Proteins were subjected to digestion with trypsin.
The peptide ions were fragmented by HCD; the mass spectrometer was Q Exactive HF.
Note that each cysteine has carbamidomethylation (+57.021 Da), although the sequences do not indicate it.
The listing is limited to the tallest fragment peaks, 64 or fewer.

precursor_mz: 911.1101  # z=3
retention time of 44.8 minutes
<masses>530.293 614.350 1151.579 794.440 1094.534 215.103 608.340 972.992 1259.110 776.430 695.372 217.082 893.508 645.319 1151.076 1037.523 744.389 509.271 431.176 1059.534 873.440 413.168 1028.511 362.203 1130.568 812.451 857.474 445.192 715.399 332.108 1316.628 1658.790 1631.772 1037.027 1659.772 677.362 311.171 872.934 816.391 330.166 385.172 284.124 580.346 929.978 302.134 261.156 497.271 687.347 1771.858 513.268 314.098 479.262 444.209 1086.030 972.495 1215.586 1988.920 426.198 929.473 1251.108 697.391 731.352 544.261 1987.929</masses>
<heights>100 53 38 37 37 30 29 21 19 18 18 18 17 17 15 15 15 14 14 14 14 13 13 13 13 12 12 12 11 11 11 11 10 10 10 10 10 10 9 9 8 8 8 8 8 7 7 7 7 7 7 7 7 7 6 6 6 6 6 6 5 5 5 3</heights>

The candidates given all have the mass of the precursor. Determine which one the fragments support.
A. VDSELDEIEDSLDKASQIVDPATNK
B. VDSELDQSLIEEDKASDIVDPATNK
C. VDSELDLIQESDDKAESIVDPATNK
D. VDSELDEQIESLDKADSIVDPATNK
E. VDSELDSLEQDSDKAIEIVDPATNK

VDSELDQSLIEEDKASDIVDPATNK, option B.

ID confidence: 99%
Explained peaks: 215.103: b2; 217.082: int SE; 261.156: y2; 284.124: b3-H2O; 302.134: b3; 314.098: int DSE-H2O; 330.166: int SEL; 332.108: int DSE; 362.203: y3; 385.172: int DPAT; 413.168: b4-H2O; 431.176: b4; 444.209: int LDQS; 445.192: int DSEL; 513.268: y5-NH3; 530.293: y5; 544.261: b5; 645.319: y6; 687.347: y13++; 744.389: y7; 816.391: y15++; 857.474: y8; 872.934: y16++; 873.440: y16++ M+1; 929.473: y17++; 929.978: y17++ M+1; 972.495: y9; 972.992: y18++; 1028.511: y19-NH3++; 1037.027: y19++; 1037.523: y19++ M+1; 1059.534: y10; 1086.030: y20-NH3++; 1094.534: y20++; 1130.568: y11; 1151.076: y21++; 1151.579: y21++ M+1; 1215.586: y22++; 1259.110: y23++; 1316.628: y24++; 1631.772: y15; 1987.929: b18; 1988.920: b18 M+1